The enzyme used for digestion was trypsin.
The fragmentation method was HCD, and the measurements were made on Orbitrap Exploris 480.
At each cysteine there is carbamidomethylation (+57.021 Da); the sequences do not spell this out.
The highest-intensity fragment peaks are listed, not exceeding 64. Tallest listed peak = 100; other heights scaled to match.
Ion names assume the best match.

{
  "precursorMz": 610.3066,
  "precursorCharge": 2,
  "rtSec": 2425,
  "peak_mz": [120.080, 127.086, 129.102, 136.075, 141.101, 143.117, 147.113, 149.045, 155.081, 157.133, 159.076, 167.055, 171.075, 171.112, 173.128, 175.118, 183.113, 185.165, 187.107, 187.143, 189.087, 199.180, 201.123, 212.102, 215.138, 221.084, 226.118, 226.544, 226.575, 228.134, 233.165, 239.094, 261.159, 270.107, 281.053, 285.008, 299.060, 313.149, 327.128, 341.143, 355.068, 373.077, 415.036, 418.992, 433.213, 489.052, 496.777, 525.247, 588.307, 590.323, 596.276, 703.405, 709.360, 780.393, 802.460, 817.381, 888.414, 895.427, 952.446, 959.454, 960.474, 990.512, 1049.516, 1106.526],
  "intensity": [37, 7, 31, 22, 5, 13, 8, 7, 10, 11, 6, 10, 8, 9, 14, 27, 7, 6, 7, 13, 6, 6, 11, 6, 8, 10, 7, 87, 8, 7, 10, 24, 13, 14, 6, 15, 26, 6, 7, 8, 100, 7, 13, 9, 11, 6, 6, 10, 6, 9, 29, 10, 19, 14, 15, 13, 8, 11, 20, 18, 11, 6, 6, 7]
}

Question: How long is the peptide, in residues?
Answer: 13 residues long.

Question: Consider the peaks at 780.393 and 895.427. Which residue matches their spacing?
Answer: The observed gap, 115.034, agrees with the residue mass of aspartate (D), 115.027.

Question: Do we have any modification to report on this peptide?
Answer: None to report.

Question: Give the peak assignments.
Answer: 136.075 = imm(Y) | 143.117 = a2 | 171.112 = b2 | 175.118 = y1 | 212.102 = internal GPG | 270.107 = internal PGD | 327.128 = internal GPGD | 341.143 = internal PGDA | 433.213 = y5 | 525.247 = y11++ | 596.276 = y6 | 709.360 = y7 | 780.393 = y8 | 895.427 = y9 | 952.446 = y10 | 1106.526 = y12

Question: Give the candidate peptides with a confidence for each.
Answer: IGPGDAIYGGGSR
P(correct): 0.99

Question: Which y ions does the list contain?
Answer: y1, y5, y6, y7, y8, y9, y10, y11 and y12.